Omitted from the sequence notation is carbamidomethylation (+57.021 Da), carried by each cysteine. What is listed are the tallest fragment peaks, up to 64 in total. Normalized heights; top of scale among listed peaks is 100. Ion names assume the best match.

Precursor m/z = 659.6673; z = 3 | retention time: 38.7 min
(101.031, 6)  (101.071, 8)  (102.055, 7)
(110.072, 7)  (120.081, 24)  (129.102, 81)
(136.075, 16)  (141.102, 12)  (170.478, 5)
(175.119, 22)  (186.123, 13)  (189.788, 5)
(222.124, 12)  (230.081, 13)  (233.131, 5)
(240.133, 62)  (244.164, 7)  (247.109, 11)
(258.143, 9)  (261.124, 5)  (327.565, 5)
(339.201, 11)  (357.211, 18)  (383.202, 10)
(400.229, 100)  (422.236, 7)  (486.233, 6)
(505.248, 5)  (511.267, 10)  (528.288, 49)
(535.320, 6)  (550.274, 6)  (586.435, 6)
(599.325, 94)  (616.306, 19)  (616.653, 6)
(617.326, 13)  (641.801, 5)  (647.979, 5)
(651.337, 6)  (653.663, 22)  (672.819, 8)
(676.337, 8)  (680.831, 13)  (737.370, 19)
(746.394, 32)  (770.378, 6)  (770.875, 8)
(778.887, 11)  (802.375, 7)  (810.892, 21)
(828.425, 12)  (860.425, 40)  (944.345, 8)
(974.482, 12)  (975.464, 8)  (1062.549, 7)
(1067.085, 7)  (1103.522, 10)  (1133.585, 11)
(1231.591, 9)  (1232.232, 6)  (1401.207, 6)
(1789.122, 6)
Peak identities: 101.071 imm. Q, 102.055 a1, 120.081 imm. F, 175.119 y1, 233.131 int. M(ox)I-CO, 240.133 b2-H2O, 247.109 int. VM(ox), 258.143 b2, 261.124 int. M(ox)I, 339.201 b3-H2O, 357.211 b3, 383.202 y4-NH3, 400.229 y4, 486.233 b4-H2O, 511.267 y5-NH3, 528.288 y5, 550.274 b9-H2O²⁺, 599.325 y6, 616.306 b10²⁺, 616.653 y16³⁺, 617.326 b5, 653.663 parent-H2O³⁺, 680.831 y12²⁺, 737.370 y13²⁺, 746.394 y7, 802.375 y14-NH3²⁺, 810.892 y14²⁺, 860.425 y8, 974.482 y9, 1103.522 y10, 1231.591 b10
Likeliest peptide: EKVM(ox)IEKENNFAQPGAR (very high)
PTMs: oxidation on M4 | Molecular formula: C84H137N25O28S | Precursor mass error: +0.8 ppm | Order taken from the database: E6-K7, P14-A16

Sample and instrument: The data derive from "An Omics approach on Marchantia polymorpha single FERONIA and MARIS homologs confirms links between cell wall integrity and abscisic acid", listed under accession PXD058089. Species: Marchantia polymorpha. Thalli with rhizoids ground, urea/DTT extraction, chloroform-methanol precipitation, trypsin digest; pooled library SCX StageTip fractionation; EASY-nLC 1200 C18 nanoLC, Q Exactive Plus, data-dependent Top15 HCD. Conditions of this sample: run type: fraction series; material: thallus with rhizoids; pooled conditions: Tak-1, Tak-2, Mpfer-1, Mpmri-1; extract: strong cation exchange fractionation; fraction: SCX fraction 8. For digestion, trypsin was used. Tandem mass spectra were obtained on Q Exactive Plus by means of HCD fragmentation.